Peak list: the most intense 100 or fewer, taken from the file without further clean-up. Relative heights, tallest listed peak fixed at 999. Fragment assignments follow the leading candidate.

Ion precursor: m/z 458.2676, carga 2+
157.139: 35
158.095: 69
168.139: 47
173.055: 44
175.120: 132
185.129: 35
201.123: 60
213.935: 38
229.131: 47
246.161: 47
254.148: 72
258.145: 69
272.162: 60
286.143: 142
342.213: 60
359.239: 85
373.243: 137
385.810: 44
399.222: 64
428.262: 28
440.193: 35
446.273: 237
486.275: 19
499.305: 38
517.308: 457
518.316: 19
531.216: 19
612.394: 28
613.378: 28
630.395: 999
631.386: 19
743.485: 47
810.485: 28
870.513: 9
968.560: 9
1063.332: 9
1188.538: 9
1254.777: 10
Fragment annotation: 175.120 [y1 +R], 246.161 [y2 +A], 359.239 [y3 +L], 446.273 [y4 +S], 517.308 [y5 +A], 630.395 [y6 +L], 743.485 [y7 +I], 173.055 [b2 +DG], 286.143 [b3 +I], 399.222 [b4 +L], 158.095 [y1-NH3], 229.131 [y2-NH3], 342.213 [y3-NH3], 428.262 [y4-H2O], 499.305 [y5-H2O], 612.394 [y6-H2O], 613.378 [y6-NH3], 258.145 [a3], 185.129 [LA internal], 201.123 [SL internal], 272.162 [LAS internal]
Sequence: DGILASLAR, very strong
Formula: C39H70N12O13
Calculated monoisotopic mass: 914.5185 Da
Mass error: +2.3 ppm
Backbone bonds with an ion: 7 of 8
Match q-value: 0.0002
Residues whose order the peaks leave open: D1-G2

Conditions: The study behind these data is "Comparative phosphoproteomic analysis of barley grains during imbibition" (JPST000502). Conditions of this sample: organism: Hordeum vulgare; strain: Golden Promise; material: embryo; extract: phosphopeptide enrichment (HAMMOC, titania). Proteins were proteolysed with trypsin. For these measurements the instrument was TripleTOF 5600.